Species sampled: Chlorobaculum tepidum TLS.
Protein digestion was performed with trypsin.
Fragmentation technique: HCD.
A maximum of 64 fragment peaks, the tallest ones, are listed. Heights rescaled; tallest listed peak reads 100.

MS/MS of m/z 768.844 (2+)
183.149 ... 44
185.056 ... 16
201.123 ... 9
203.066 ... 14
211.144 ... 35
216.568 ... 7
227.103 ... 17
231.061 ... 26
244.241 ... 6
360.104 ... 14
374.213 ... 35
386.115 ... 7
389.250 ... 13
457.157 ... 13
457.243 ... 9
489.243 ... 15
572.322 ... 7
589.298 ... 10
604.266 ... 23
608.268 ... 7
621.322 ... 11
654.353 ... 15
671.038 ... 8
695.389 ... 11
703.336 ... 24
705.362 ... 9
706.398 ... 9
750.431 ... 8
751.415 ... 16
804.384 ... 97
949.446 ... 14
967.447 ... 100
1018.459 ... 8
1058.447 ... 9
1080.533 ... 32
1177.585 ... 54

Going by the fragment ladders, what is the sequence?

The neutral mass of the precursor (m/z 768.844, 2+) is 1535.673 Da.

y ions: C-terminus first, starting mass water plus a proton (19.018):
y? 374.213: +355.195 = an unread stretch
y? 489.243: +115.030 = D
y? 604.266: +115.023 = D
y? 703.336: +99.070 = V
y? 804.384: +101.048 = T
y? 967.447: +163.063 = Y
y? 1080.533: +113.086 = L/I
y? 1177.585: +97.052 = P
MH+ - last y ion: 359.10 = an unread stretch

With a proton (1.007) as the starting point, the b ladder from the N-terminus reads:
b2 231.061: +230.054 = maybe D + D
b3 360.104: +129.043 = E
b4 457.157: +97.053 = P

These singly charged ions give only part of the sequence: [230.054 Da]EPLYTVDD[355.195 Da]. Leu and Ile weigh the same, so both are written L.

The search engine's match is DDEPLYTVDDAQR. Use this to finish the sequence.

- DD: calculated 230.054, observed 230.054
- AQR: calculated 355.197, observed 355.195
The whole peptide comes to 1535.674 Da, against 1535.673 measured.

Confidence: 99%
Explained peaks: {"internal-PL-CO": 183.149, "internal-TV": 201.123, "a2": 203.066, "internal-PL": 211.144, "internal-EP": 227.103, "b2": 231.061, "b3": 360.104, "y3": 374.213, "b4": 457.157, "y4": 489.243, "y10^2+": 589.298, "y5": 604.266, "y6": 703.336, "y7": 804.384, "y8-H2O": 949.446, "y8": 967.447, "y9": 1080.533, "y10": 1177.585}